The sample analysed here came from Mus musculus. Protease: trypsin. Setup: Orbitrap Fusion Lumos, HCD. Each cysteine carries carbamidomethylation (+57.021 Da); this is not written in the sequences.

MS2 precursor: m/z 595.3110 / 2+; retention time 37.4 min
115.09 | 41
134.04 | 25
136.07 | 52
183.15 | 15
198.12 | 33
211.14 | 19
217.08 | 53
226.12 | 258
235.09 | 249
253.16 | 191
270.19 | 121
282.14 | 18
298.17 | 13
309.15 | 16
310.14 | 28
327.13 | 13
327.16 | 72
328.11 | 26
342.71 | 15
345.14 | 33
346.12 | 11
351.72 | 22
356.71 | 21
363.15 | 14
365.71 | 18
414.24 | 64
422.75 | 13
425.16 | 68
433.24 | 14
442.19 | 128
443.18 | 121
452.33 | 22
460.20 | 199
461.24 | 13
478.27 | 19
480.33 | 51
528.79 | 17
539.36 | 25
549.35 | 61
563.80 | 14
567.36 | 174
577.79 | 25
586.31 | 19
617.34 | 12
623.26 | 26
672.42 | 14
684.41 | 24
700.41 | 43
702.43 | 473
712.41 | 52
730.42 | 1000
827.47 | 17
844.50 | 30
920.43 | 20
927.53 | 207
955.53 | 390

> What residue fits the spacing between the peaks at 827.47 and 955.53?
Spacing 128.06 -> glutamine (Q), residue mass 128.06.

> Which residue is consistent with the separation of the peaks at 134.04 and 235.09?
That is a gap of 101.05, so it matches threonine (T) (residue mass 101.05).

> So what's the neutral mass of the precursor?
The value is 1188.607 Da, the product of (m/z − 1.00728) and 2.

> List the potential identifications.
LRPLSYPQTD
Conf.: 99%

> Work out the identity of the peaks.
134.04	y1
235.09	y2
363.15	y3
460.20	y4
623.26	y5
920.43	y8
270.19	b2
480.33	b4
567.36	b5
730.42	b6
365.71	b6^2
827.47	b7
414.24	b7^2
955.53	b8
478.27	b8^2
528.79	b9^2
217.08	y2-H2O
345.14	y3-H2O
346.12	y3-NH3
442.19	y4-H2O
443.18	y4-NH3
253.16	b2-NH3
549.35	b5-H2O
712.41	b6-H2O
356.71	b6-H2O^2
452.33	a4
539.36	a5
702.43	a6
927.53	a8
586.31	precursor-H2O^2
183.15	internal-PL-CO
198.12	internal-PQ-CO
211.14	internal-PL
226.12	internal-PQ
298.17	internal-PLS
309.15	internal-PQT-H2O
327.16	internal-PQT
461.24	internal-PLSY
136.07	Y immonium

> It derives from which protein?
Cell division control protein 42 homolog (Cdc42, P60766), residues 67 to 76; it is shared, with other genes numbering 3.

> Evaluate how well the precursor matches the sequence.
The error is -5.4 ppm relative to the theoretical m/z of 595.3142.

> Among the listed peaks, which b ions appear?
b2, b4, b5, b6, b7, b8 and b9.

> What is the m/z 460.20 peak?
m/z 460.20 corresponds to y4, i.e. the last 4 residues (PQTD), charge 1+.